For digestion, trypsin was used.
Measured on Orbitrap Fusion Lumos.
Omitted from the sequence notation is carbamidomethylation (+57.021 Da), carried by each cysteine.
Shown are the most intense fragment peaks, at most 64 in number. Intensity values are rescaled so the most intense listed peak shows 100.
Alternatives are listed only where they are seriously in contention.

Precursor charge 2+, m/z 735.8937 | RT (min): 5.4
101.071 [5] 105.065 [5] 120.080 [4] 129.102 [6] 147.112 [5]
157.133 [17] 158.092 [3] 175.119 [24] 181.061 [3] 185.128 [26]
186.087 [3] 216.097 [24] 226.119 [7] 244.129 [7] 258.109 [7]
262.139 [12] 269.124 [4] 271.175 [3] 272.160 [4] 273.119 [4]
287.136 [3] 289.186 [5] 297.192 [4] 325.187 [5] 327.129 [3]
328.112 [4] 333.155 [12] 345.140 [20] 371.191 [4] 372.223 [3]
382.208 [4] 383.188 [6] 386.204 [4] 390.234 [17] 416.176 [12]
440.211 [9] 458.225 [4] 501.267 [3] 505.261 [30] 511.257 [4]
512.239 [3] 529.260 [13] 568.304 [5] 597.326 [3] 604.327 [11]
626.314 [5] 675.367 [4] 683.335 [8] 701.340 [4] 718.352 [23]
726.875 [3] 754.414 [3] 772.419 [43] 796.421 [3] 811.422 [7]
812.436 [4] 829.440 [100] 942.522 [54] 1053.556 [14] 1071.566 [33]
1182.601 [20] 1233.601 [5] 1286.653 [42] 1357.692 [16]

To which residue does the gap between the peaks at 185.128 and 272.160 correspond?
Taking the difference yields 87.032, in agreement with serine (S), residue mass 87.032.

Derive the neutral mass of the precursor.
1469.773 Da, calculated as (m/z − 1.00728) × 2.

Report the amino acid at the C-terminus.
Residue: lysine (K).

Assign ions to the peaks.
147.11 → y1
262.14 → y2
390.23 → y3
505.26 → y4
604.33 → y5
675.37 → y6
772.42 → y7
829.44 → y8
942.52 → y9
1071.57 → y10
1286.65 → y12
1357.69 → y13
185.13 → b2
272.16 → b3
529.26 → b5
796.42 → b8
129.10 → y1-H2O
244.13 → y2-H2O
372.22 → y3-H2O
754.41 → y7-H2O
811.42 → y8-H2O
1053.56 → y10-H2O
1182.60 → y11-NH3
382.21 → b4-H2O
383.19 → b4-NH3
512.24 → b5-NH3
157.13 → a2
501.27 → a5
216.10 → int SQ
226.12 → int GPA
258.11 → int QE
269.12 → int ASQ-H2O
287.14 → int ASQ
325.19 → int GPAV
327.13 → int SQE-H2O
345.14 → int SQE
371.19 → int QEL
416.18 → int ASQE
458.23 → int SQEL
626.31 → int PAVDKD
101.07 → immonium Q

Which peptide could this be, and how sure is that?
IASQELGPAVDKDK, probability 99%

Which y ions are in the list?
y1, y2, y3, y4, y5, y6, y7, y8, y9, y10, y12 and y13.

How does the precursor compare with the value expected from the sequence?
The expected m/z is 735.8936, making the error +0.2 ppm.

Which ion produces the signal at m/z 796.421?
Identity of m/z 796.421: b8 - the first 8 residues (IASQELGP), charge 1+.